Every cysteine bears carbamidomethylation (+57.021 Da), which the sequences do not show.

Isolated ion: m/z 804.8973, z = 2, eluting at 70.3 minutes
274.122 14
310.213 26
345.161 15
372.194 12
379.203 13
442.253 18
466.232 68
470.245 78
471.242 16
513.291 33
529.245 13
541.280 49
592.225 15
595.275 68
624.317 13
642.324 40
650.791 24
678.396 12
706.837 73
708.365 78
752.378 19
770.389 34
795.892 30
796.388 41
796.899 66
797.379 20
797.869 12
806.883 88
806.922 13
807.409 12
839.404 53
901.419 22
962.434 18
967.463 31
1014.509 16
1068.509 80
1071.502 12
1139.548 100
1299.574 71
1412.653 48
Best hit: PVICATQMLESMTK
Certainty: 99%
Other candidates: none
Modified residues: only the fixed ones; Calculated monoisotopic mass: 1607.7721 Da; Explained intensity: 75%; Backbone bonds with an ion: 10 of 13; Order not fixed by the main ion series: P1-V2, M12-K14
Peak assignments:
274.122: internal IC
310.213: b3
345.161: internal ICA
379.203: y3
442.253: a4
466.232: y4
470.245: b4
541.280: b5
595.275: y5
624.317: b6-H2O
642.324: b6
706.837: y12^2
708.365: y6
752.378: b7-H2O
770.389: b7
795.892: p-H2O^2
796.388: p-NH3^2
839.404: y7
901.419: b8
967.463: y8
1014.509: b9
1068.509: y9
1139.548: y10
1299.574: y11
1412.653: y12

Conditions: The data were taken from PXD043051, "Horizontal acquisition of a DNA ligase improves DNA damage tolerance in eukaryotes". The sample was taken from Adineta vaga. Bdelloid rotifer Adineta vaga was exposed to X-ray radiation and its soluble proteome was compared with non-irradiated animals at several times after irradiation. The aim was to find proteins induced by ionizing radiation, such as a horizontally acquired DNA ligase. Protein digestion was performed with trypsin. The experiment used timsTOF Pro as its mass spectrometer.